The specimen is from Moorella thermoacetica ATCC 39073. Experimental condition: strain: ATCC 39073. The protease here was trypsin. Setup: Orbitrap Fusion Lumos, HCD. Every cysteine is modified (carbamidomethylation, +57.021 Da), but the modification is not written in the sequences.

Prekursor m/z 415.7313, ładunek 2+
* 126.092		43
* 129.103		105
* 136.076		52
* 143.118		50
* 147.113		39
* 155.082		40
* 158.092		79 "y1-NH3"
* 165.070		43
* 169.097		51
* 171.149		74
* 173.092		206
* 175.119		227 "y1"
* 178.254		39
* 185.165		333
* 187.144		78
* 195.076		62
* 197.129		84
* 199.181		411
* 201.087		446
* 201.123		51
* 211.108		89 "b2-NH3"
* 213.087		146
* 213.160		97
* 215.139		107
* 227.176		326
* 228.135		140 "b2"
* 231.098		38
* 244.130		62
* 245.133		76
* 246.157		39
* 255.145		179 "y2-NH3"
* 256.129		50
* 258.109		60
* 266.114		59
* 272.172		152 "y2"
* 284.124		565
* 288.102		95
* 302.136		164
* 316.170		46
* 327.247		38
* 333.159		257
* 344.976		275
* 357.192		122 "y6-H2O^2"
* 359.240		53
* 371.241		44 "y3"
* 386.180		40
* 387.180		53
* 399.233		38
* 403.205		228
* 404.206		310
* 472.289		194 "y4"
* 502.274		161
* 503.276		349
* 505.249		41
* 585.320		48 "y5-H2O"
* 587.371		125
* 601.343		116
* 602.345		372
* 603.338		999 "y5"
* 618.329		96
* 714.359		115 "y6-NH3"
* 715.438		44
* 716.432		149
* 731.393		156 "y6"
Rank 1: VQMTVPR
ID confidence: 99%
Other possibilities: none close
Mods: none | Formula: C35H63N11O10S | Calculated mass: 829.4480 Da | Precursor mass error: +0.0 ppm | Explained intensity: 27% | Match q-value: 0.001 | Precursor neutral mass: 829.448 Da | Order not shown by the fragments: none